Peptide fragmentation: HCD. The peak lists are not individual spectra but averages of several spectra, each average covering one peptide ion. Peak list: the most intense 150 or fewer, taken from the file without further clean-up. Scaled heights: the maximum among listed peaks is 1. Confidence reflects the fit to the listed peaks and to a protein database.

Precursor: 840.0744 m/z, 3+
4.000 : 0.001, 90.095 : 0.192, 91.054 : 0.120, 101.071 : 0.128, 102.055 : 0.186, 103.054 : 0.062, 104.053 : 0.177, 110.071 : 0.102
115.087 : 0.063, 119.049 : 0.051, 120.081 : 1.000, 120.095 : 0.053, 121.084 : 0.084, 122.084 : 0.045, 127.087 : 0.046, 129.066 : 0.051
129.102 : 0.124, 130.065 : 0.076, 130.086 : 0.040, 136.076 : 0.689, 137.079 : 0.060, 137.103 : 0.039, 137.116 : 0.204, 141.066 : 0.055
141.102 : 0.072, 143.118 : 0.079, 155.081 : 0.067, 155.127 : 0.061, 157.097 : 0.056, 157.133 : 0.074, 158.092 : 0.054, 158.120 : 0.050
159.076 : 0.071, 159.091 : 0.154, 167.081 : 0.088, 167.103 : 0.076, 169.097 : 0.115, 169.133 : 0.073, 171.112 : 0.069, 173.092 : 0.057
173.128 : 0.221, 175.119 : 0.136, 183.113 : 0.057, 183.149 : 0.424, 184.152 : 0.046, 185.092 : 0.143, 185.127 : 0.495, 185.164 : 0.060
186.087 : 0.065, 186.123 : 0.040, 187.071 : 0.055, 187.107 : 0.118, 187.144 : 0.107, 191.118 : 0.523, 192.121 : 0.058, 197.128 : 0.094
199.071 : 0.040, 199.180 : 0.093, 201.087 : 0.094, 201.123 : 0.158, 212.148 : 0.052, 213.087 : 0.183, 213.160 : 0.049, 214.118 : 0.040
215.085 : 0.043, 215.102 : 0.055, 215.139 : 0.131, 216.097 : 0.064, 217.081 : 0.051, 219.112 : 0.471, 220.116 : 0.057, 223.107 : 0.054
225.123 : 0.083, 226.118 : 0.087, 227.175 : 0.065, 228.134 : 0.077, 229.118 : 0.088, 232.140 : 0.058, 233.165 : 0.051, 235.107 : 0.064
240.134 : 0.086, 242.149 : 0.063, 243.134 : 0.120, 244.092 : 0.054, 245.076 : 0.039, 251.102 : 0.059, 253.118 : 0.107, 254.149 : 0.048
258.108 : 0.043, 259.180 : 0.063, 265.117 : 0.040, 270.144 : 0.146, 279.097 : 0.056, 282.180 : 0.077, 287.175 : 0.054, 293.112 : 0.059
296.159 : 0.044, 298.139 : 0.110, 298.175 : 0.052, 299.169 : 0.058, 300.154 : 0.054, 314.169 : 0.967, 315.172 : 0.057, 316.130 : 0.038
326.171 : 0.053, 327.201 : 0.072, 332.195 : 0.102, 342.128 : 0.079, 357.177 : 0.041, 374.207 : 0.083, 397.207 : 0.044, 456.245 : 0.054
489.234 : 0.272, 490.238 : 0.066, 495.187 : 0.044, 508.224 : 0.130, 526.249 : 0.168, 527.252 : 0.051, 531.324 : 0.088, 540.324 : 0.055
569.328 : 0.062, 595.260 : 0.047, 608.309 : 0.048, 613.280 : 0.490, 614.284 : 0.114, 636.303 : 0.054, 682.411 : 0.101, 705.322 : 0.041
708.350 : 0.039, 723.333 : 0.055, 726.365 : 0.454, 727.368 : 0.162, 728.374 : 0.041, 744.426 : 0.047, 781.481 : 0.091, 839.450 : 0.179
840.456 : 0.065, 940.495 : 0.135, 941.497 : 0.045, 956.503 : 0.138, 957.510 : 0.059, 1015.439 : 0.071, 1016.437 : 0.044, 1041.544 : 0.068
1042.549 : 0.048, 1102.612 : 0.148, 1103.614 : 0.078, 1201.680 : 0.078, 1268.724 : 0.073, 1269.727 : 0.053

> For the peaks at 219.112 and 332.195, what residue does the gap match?
The distance between the peaks is 113.083, which fits the residue mass of leucine or isoleucine (L/I), 113.084.

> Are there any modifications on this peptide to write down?
Yes, record a heavy SILAC label on R21.

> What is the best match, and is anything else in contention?
AFLPIYDFSYEMTTLLSPDER[+10.0083], probability 99%

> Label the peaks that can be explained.
120.081 is immonium F; 314.169 is y2; 136.076 is immonium Y; 191.118 is a2; 185.127 is y1; 613.280 is y5; 219.112 is b2; 726.365 is y6; 489.234 is int PIYD; 173.128 is int LS-28; 102.055 is immonium E; 213.087 is int PD; 104.053 is immonium M; 526.249 is y4; 727.368 is y6 isotope; 201.123 is int LS; 185.092 is int SP; 940.495 is y8; 215.139 is int TL; 614.284 is y5 isotope; 298.139 is y5-18^2; 187.144 is int TL-28; 332.195 is b3; 197.128 is int TL-18; 199.180 is int LL-28; 167.081 is int SP-18; 121.084 is immonium F isotope; 374.207 is int PIY; 342.128 is int PDE; 1041.544 is y9; 490.238 is int PIYD isotope; 227.175 is int LL; 235.107 is int FS; 137.079 is immonium Y isotope; 251.102 is int SY; 293.112 is int YE; 192.121 is a2 isotope; 183.113 is int LS-18; 315.172 is y2 isotope; 220.116 is b2 isotope; 157.097 is int SP-28; 279.097 is int YD; 215.102 is y3^2; 723.333 is int PIYDFS; 223.107 is int SY-28; 636.303 is int PIYDF; 298.175 is int LSP; 527.252 is y4 isotope; 217.081 is int DE-28; 1042.549 is y9 isotope; 941.497 is y8 isotope; 296.159 is y2-18; 728.374 is y6 2nd isotope; 265.117 is int YE-28; 245.076 is int DE; 708.350 is y6-18

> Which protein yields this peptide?
Universal stress protein E (uspE, P0AAC0), residues 37 to 57.

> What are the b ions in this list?
b2 and b3.

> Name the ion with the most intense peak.
The ion observed at m/z 120.081 is immonium F. It represents the immonium ion of phenylalanine.

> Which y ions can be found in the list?
y1, y2, y3, y4, y5, y6, y8 and y9.